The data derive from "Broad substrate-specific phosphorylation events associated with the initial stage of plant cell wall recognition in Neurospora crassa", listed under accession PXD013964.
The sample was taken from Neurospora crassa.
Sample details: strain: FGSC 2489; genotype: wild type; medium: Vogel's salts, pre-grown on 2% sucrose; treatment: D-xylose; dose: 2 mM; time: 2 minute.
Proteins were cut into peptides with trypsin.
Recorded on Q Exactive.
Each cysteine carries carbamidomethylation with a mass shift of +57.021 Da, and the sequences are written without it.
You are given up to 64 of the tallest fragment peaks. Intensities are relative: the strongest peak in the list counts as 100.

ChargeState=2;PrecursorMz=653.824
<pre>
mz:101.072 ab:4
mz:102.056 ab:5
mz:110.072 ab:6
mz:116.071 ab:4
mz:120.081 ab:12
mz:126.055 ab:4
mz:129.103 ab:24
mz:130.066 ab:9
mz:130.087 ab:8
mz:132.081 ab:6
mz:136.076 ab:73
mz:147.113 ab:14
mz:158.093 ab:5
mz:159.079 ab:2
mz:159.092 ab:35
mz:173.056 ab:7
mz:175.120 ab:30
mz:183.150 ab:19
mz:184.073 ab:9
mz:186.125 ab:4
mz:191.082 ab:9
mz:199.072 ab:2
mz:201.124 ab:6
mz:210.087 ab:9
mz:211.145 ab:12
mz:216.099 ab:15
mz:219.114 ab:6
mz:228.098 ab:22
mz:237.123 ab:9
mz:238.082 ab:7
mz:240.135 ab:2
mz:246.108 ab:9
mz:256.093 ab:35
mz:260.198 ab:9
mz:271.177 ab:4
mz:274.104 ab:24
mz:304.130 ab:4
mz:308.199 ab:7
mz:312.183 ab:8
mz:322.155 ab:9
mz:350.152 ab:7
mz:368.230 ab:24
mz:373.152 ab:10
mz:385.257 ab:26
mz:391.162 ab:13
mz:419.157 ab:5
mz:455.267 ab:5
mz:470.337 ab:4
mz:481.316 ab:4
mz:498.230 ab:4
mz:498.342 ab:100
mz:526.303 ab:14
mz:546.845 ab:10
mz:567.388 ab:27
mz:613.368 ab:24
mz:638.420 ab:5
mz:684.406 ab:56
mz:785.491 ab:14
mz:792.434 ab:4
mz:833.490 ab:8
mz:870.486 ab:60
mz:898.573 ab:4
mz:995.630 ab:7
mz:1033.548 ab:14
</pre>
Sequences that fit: {"DGTYWADLPLR": 0.99}
PTMs: none
Cleavages seen: 8 of 10
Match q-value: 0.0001
Source protein: MFS phosphate transporter (NCU07375, Q7S2I7)
Protein positions: 62-72
Precursor neutral mass: 1305.633 Da
Residues whose order the peaks leave open: D1-G2, P9-L10
Assigned peaks:
175.120,y1
385.257,y3
498.342,y4
613.368,y5
684.406,y6
870.486,y7
1033.548,y8
173.056,b2
274.104,b3
158.093,y1-NH3
271.177,y2-NH3
368.230,y3-NH3
481.316,y4-NH3
256.093,b3-H2O
419.157,b4-H2O
246.108,a3
183.150,internal LP-CO
211.145,internal LP
322.155,internal YW-CO
350.152,internal YW
373.152,internal WAD
136.076,immonium Y
159.092,immonium W